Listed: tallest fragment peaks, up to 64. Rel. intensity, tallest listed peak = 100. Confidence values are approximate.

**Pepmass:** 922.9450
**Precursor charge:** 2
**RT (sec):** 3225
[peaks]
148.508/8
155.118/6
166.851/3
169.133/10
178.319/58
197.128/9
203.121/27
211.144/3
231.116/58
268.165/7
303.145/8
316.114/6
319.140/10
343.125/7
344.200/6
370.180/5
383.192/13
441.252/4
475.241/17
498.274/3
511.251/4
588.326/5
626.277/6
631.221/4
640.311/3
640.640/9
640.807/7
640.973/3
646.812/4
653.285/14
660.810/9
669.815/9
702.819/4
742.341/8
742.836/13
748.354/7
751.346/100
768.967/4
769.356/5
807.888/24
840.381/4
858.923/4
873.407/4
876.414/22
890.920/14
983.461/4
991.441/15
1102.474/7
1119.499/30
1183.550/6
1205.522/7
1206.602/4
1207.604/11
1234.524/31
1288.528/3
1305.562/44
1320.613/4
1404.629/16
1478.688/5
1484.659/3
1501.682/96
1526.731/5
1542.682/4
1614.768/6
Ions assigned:
319.140: y2 +HY
475.241: y3 +R
588.326: y4 +I
748.354: y5 +C[+57.0215]
876.414: y6 +Q
991.441: y7 +D
1119.499: y8 +Q
1234.524: y9 +D
1305.562: y10 +A
653.285: y10++
1404.629: y11 +V
702.819: y11++
1501.682: y12 +P
751.346: y12++
1614.768: y13 +L
807.888: y13++
873.407: y14++ +M
231.116: b2 +VM
344.200: b3 +L
441.252: b4 +P
1526.731: b13
1102.474: y8-NH3
1288.528: y10-NH3
1484.659: y12-NH3
742.341: y12-H2O++
742.836: y12-NH3++
203.121: a2
169.133: internal-PV-CO
197.128: internal-PV
211.144: internal-LP
268.165: internal-PVA
383.192: internal-PVAD
511.251: internal-PVADQ
626.277: internal-PVADQD
Proposed peptide: VMLPVADQDQC[+57.0215]IRHY (99%)
Mods: carbamidomethylation on C11
Calculated monoisotopic mass: 1843.8709 Da
Cleavages seen: 13 of 14
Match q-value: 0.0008
Protein: Haptoglobin (HP, P00738)
Taxon: Homo sapiens
Order taken from the database: H14-Y15

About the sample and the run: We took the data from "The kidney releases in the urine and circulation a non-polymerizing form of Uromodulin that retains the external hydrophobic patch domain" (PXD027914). The sample analysed here came from Homo sapiens. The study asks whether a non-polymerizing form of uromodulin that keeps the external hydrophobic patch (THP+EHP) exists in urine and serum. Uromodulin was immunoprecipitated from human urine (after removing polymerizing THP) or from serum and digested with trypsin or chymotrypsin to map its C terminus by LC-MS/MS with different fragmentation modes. Conditions of this sample: method: Orbitrap Fusion Lumos, chymotrypsin digest, EThcD. Digestion of the proteins employed chymotrypsin. Peptide fragmentation: HCD.